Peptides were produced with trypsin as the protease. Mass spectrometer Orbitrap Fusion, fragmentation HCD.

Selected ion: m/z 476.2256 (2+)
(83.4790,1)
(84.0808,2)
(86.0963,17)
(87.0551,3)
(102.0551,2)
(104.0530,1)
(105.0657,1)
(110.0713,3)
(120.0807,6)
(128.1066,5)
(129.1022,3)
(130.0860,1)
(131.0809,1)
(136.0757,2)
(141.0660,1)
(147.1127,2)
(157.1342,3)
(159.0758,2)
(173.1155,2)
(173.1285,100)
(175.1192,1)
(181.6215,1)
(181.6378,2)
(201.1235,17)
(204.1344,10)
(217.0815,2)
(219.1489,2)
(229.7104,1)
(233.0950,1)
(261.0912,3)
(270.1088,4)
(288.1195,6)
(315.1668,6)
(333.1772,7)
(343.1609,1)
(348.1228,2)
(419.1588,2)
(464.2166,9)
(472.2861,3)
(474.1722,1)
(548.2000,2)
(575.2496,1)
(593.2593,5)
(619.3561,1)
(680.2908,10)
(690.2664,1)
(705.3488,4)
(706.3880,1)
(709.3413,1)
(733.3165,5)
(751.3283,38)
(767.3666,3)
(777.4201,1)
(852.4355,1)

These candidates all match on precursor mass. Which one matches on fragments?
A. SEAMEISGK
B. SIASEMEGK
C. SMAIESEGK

B
Per candidate, the matched b and y ions number 6 for A, 8 for B and 3 for C.

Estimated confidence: very high
Assigned peaks: 173.1285: a2 | 751.3283: y7 | 201.1235: b2 | 86.0963: imm(L/I) | 680.2908: y6 | 204.1344: y2 | 464.2166: y4 | 333.1772: y3 | 288.1195: int ASE | 315.1668: y3-H2O | 593.2593: y5 | 733.3165: y7-H2O | 270.1088: int ASE-H2O | 261.0912: int EM | 129.1022: y1-H2O | 159.0758: int AS | 217.0815: int SE | 419.1588: int ASEM | 102.0551: imm(E) | 147.1127: y1 | 84.0808: imm(K-NH3) | 348.1228: int SEM | 131.0809: int AS-CO | 575.2496: y5-H2O | 104.0530: imm(M) | 141.0660: int AS-H2O | 130.0860: y1-NH3 | 233.0950: int EM-CO